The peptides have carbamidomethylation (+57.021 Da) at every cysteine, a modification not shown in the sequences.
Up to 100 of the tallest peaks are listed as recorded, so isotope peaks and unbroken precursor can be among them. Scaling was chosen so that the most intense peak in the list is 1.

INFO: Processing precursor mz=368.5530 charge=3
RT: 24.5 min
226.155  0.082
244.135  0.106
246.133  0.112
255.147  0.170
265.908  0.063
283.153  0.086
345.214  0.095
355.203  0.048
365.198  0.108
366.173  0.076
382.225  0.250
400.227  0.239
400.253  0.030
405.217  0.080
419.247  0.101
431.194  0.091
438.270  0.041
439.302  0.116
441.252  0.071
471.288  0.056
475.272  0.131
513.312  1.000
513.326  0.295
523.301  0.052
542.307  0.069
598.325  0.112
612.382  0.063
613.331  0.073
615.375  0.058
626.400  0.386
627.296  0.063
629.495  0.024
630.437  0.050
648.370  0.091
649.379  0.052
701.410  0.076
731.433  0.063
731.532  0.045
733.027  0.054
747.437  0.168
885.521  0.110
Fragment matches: y2-H2O at 226.155; y3 at 345.214; y8(2+) at 438.270; b5 at 513.312; b6 at 612.382; y6 at 648.370; y6+i at 649.379; y7 at 747.437
Sequence: IDKVGVFTPK
Certainty: near certain, 99%
Mods: none
Elemental formula: C52H86N12O14
Calculated mass: 1102.6386 Da
Precursor mass error: -1.3 ppm
Matched intensity: 31%
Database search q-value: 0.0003
From protein: Elongation factor 4 (lepA, B8H2Z7)
Species: Caulobacter vibrioides
Measured neutral mass: 1102.637 Da

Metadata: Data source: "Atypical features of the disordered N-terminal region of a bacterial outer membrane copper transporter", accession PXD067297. Source organism: Caulobacter vibrioides NA1000. Conditions of this sample: strain: NA1000; medium: PYE. The protease here was trypsin. Acquired on timsTOF Pro.